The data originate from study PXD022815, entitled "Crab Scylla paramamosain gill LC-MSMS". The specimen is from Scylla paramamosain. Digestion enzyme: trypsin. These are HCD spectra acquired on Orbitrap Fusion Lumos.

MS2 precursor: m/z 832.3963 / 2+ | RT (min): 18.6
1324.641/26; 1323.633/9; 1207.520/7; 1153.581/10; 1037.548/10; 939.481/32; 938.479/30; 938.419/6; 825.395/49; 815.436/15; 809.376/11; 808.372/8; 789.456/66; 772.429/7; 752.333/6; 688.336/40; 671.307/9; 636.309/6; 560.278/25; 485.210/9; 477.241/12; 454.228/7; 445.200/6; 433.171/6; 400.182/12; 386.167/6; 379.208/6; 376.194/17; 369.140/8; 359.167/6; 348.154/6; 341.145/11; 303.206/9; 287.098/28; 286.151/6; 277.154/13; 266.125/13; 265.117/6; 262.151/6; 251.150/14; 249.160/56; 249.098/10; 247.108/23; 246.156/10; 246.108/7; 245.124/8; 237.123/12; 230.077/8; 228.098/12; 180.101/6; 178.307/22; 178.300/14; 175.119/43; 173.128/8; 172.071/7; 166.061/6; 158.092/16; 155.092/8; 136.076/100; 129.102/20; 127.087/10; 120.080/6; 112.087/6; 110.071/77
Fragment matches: y1 (175.119), y2 (262.151), y3 (376.194), y4 (477.241), y6 (752.333), y7^2 (445.200), b2 (277.154), y1-NH3 (158.092), y2-NH3 (245.124), y3-NH3 (359.167), y5-CH4SO (560.278), y6-CH4SO (688.336), y7-CH4SO (825.395), y8-CH4SO (938.479), y9-CH4SO (1037.548), y12-CH4SO (1323.633), a2 (249.160), internal GND (287.098), internal LHQ (379.208), internal GNDV (386.167), internal LGND (400.182), imm(H) (110.071), imm(R-NH3) (112.087), imm(Y) (136.076), y8-CH4SO 13C (939.481)
Rank 1: YLGNDVLHQM(ox)TNSR
Confidence: almost certain, 99%
Modified residues: oxidation on M10
Elemental formula: C69H110N22O24S
Error: -0.2 ppm
Cleavages seen: 7 of 13
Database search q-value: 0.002
Organism: Scylla paramamosain
Termini: one end was not made by the enzyme
Order not fixed by the main ion series: Y1-L2, G3-L7, Q9-M10